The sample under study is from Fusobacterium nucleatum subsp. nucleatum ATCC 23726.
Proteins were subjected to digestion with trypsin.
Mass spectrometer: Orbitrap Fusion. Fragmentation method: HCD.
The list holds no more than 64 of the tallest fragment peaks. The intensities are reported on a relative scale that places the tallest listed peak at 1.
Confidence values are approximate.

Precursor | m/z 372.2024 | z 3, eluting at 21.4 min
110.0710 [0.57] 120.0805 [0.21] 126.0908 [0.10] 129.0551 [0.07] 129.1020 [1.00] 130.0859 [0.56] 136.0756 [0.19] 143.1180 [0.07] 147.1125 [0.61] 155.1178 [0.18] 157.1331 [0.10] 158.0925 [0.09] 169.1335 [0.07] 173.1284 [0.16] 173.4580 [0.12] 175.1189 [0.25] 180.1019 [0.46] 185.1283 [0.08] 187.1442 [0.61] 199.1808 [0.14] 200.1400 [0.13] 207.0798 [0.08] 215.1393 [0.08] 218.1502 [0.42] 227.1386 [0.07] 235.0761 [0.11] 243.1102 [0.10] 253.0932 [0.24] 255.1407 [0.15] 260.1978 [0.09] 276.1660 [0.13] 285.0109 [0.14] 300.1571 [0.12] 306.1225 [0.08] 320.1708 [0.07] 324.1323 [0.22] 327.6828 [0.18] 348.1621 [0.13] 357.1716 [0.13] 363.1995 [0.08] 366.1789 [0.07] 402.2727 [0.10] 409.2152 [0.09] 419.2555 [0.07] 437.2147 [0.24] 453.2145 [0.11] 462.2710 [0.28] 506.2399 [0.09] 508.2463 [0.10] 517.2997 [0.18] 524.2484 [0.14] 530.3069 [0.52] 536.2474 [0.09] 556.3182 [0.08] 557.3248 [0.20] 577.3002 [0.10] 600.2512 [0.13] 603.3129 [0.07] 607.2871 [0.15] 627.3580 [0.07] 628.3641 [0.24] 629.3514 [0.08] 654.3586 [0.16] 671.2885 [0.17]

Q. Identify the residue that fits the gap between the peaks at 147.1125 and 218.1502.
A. The gap comes to 71.0377. The residue that fits is alanine (A), residue mass 71.0371.

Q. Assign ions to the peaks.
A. [(147.1125, "y1 +K"), (218.1502, "y2 +A"), (402.2727, "y4 +AI"), (517.2997, "y5 +D"), (654.3586, "y6 +H"), (327.6828, "y6++"), (348.1621, "b3 +IM[Oxidation]S"), (357.1716, "b6++ +LHD"), (129.1020, "y1-H2O"), (130.0859, "y1-NH3"), (200.1400, "y2-H2O"), (300.1571, "int. DAI"), (324.1323, "int. HDA"), (366.1789, "int. LHD"), (437.2147, "int. LHDA"), (110.0710, "immonium H")]

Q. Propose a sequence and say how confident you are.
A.
- IM[Oxidation]SLHDAIAK: high, 99%

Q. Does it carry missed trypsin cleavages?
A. Zero.

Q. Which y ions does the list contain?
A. y1, y2, y4, y5 and y6.

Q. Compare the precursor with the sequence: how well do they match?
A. The expected m/z is 372.2024, making the error +0.1 ppm.